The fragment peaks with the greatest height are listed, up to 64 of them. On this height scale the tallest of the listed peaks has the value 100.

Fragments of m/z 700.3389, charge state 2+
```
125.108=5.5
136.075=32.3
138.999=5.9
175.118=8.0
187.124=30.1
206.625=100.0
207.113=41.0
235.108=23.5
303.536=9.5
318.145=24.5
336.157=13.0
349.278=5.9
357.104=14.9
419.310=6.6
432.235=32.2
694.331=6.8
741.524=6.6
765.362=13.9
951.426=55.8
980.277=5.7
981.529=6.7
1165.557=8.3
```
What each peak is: [(175.12, "y_1"), (432.24, "y_3"), (694.33, "y_5"), (765.36, "y_6"), (951.43, "y_8"), (1165.56, "y_10"), (235.11, "b_2"), (336.16, "b_3"), (318.15, "b_3-H2O"), (207.11, "a_2"), (136.08, "imm(Y)")]
Best candidate: AYTIGEAFDWAR (confidence 0.99)
PTMs: none; Backbone bonds with an ion: 7 of 11; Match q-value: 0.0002; Protein match: Acetate--CoA ligase [ADP-forming] I subunit alpha (acdAI, E7FI45); Protein positions: 280-291; Organism: Pyrococcus furiosus

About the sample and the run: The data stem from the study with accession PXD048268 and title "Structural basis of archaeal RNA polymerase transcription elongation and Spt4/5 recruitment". Source species: Pyrococcus furiosus. Structure-function study of archaeal RNA polymerase and Spt4/5 in Pyrococcus furiosus. Affinity purification-mass spectrometry compared His-tagged RNA polymerase (rpoD-tagged strain) pulldowns with a His-tag-only control strain to identify interacting proteins, four replicates each. Experimental condition: strain: HisOnly; material: His-tag affinity eluate from cell lysate; genotype: plasmid expressing 6xHis-tag only; treatment: pulldown bait: His-tag only (control); time: 12 hours growth; medium: half-strength SME with yeast extract, peptone, pyruvate; setting: 95 °C, anaerobic. The protein sample was treated with trypsin for digestion. The measurements were made on Q Exactive HF.